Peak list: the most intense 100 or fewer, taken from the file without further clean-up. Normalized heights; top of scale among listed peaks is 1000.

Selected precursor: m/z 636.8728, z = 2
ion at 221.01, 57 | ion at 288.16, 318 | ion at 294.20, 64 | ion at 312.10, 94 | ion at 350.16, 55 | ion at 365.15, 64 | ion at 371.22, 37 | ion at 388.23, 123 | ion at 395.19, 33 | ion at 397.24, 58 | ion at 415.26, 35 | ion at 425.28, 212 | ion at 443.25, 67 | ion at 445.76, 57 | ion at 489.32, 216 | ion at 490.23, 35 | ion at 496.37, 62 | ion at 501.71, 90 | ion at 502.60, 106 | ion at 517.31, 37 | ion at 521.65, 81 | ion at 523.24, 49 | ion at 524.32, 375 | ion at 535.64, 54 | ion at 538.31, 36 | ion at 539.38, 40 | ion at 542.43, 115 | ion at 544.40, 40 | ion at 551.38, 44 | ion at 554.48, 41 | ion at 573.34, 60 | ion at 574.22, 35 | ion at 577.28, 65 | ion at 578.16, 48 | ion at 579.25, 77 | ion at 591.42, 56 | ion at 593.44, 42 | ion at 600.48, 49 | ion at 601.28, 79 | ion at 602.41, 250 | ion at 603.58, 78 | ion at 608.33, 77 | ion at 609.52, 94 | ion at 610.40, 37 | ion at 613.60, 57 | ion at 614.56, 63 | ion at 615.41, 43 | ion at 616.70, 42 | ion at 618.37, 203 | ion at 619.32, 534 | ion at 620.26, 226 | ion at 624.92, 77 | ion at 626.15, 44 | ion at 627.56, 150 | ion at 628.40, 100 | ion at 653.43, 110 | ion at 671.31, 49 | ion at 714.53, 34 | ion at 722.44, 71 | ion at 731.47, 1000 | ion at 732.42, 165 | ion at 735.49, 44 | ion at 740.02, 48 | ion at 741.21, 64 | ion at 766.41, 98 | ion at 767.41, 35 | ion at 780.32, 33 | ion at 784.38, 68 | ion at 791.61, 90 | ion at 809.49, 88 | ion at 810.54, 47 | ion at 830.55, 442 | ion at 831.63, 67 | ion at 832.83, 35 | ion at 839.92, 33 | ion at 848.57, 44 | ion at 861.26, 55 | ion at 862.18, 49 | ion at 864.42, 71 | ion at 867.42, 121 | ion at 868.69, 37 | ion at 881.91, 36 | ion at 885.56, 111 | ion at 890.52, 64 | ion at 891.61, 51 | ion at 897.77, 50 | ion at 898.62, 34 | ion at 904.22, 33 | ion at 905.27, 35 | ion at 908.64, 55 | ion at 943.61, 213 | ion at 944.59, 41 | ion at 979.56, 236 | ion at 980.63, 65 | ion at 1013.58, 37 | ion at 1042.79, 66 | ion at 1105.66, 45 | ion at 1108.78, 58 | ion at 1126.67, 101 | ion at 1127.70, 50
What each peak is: 388.23 y3 +QLK | 489.32 y4 +T | 602.41 y5 +I | 731.47 y6 +E | 830.55 y7 +V | 943.61 y8 +L | 443.25 b4 | 542.43 b5 +V | 671.31 b6 +E | 885.56 b8 +IT | 1013.58 b9 +Q | 1126.67 b10 +L | 371.22 y3-NH3 | 312.10 b3-H2O | 425.28 b4-H2O | 524.32 b5-H2O | 653.43 b6-H2O | 766.41 b7-H2O | 867.42 b8-H2O | 415.26 a4 | 490.23 y4 iso1 | 603.58 y5 iso1 | 732.42 y6 iso1 | 767.41 b7-H2O iso1 | 831.63 y7 iso1 | 944.59 y8 iso1 | 1127.70 b10 iso1
Peptide call: ETVLVEITQLK
Certainty: very strong
Modifications: none
Formula: C57H101N13O19
Monoisotopic mass: 1271.7337 Da
Bonds covered: 8 of 10
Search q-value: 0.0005
Neutral mass: 1271.731 Da
Residues whose order the peaks leave open: E1-V3

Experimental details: The sample: run type: fraction series; organism: Methanosaeta and Candidatus Velamenicoccus archaeovorus (enrichment culture); material: cells; medium: methanogenic medium with limonene as carbon source; fraction: gel slice 02. Protein digestion was performed with trypsin. Recorded with CID fragmentation (instrument: LTQ Orbitrap Velos). Expect fragment mass errors of up to 0.5 m/z.